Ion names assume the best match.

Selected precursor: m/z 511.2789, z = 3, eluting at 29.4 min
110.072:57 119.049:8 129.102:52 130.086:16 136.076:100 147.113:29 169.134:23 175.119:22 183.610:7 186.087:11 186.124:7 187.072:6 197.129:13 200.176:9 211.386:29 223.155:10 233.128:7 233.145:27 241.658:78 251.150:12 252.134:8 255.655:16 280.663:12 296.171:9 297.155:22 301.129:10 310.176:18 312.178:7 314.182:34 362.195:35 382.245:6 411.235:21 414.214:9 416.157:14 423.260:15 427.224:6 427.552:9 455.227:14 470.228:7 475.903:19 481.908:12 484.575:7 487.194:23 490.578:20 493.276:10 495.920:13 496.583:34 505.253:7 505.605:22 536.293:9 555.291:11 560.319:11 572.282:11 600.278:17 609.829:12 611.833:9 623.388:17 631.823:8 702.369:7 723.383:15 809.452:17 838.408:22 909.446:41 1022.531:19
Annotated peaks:
136.076: immonium Y
110.072: immonium H
129.102: y1-H2O
909.446: y7
362.195: y5²⁺
314.182: b3
147.113: y1
487.194: int(ADYH)
169.134: int(PV-CO)
505.605: parent-NH3³⁺
297.155: b3-NH3
838.408: y6
411.235: b4
1022.531: y8
310.176: y2
809.452: b8
623.388: b6
130.086: y1-NH3
255.655: b5²⁺
423.260: y3
723.383: y5
416.157: int(DYH)
455.227: y7²⁺
197.129: int(PV)
251.150: int(HI)
280.663: y4²⁺
609.829: y10²⁺
560.319: y4
555.291: b10²⁺
186.087: int(GQ)
493.276: b5-NH3
301.129: int(YH)
223.155: int(HI-CO)
611.833: b11²⁺
296.171: b3-H2O
414.214: int(YHI)
702.369: y12²⁺
186.124: b2
187.072: int(AD)
Top hit: KGQPVIADYHIYK - confident
Mods: none; Elemental formula: C72H110N18O19; Monoisotopic mass: 1530.8195 Da; Cleavages seen: 12 of 12; Source protein: Deoxyguanosine kinase (dgk, P37530); Residues: 79-91; Precursor neutral mass: 1530.815 Da

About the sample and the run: The sample derives from Bacillus subtilis subsp. subtilis str. 168. In-cell DSSO crosslinking, lysis, insoluble debris fraction, tryptic digestion, SCX enrichment/fractionation then peptide SEC; LC-MS/MS on Q Exactive HF with Ultimate 3000 UHPLC. Sample conditions: strain: 168; material: cell debris (insoluble fraction); treatment: in-cell crosslinking with DSSO; fraction: SCX 14. Protein cleavage by trypsin. Note that the instrument was Q Exactive HF.